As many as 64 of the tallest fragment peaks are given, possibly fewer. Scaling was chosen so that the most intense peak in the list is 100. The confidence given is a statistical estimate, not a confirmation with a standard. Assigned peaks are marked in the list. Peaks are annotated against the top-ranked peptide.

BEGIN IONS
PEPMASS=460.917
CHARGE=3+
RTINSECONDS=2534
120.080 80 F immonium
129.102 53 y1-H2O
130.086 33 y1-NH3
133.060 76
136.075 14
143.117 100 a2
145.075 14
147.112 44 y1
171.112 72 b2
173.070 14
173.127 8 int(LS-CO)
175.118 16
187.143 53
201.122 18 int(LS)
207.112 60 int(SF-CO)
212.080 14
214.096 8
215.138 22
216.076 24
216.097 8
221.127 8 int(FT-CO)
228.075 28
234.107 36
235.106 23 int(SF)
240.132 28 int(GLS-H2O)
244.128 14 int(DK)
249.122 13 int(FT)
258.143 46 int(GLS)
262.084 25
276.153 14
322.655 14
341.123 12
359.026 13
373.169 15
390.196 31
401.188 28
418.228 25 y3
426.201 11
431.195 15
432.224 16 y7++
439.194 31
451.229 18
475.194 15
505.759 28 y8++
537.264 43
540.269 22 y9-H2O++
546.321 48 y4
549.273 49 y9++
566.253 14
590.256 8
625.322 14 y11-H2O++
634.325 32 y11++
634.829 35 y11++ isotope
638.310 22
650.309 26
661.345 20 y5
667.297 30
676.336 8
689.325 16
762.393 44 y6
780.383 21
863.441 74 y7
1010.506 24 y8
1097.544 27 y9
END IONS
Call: IGLSFTTDKD(+57.02)VK (low); alternatively IGLSFTTDK(+57.02)DVK (very low)
Precursor neutral mass: 1379.729 Da

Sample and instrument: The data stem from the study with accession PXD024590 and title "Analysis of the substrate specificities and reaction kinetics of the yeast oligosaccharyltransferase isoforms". The sample comes from Saccharomyces cerevisiae. The proteins underwent trypsin digestion. How were the spectra acquired? On Q Exactive, using HCD.